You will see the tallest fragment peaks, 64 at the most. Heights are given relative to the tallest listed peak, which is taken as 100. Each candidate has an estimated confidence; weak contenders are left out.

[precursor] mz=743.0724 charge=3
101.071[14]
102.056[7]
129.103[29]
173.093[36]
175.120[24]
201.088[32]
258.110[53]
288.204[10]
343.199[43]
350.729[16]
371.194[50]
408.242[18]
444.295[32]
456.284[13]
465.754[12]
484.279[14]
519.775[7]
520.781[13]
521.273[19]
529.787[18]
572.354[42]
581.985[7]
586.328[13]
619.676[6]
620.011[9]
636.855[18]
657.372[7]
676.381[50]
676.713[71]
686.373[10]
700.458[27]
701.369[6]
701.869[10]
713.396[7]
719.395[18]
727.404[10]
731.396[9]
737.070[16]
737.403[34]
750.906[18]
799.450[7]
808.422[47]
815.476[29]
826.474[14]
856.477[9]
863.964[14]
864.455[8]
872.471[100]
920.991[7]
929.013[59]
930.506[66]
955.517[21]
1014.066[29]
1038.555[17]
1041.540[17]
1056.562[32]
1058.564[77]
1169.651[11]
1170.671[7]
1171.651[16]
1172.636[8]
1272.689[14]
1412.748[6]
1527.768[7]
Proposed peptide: AEGLIKDVETIQDDKQGVIR, 0.99
Modifications: none | Molecular formula: C95H163N27O34 | Monoisotopic mass: 2226.1856 Da | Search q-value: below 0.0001
Labelled peaks: y1 175.120, y2 288.204, y4 444.295, y5 572.354, y6++ 350.729, y7 815.476, y7++ 408.242, y8 930.506, y8++ 465.754, y9 1058.564, y9++ 529.787, y10 1171.651, y10++ 586.328, y11 1272.689, y11++ 636.855, y12++ 701.369, y13++ 750.906, y14++ 808.422, y15++ 872.471, y16++ 929.013, y17+++ 657.372, y18++ 1014.066, y18+++ 676.381, y19+++ 719.395, b2 201.088, b3 258.110, b4 371.194, b5 484.279, b7 727.404, b8 826.474, b9 955.517, b10 1056.562, b11 1169.651, b13 1412.748, b14 1527.768, y9-NH3 1041.540, y9-H2O++ 520.781, y9-NH3++ 521.273, y15-NH3++ 863.964, b10-H2O 1038.555, b10-H2O++ 519.775, a2 173.093, a4 343.199, a5 456.284, parent-H2O+++ 737.070, parent-NH3+++ 737.403, imm Q 101.071, imm E 102.056, y18+++ isotope 676.713, y12++ isotope 701.869

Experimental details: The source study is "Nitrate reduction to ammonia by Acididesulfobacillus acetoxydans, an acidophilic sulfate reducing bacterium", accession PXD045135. The sample material stems from Acididesulfobacillus acetoxydans. Conditions of this sample: strain: DSM 29876; material: cells; medium: anoxic basal medium with glycerol and yeast extract; time: mid-exponential phase; treatment: nitrate as electron acceptor (20 mM nitrate). The peptides come from proteins digested with trypsin. Mass spectrometer: Orbitrap Exploris 480. Fragmentation method: HCD.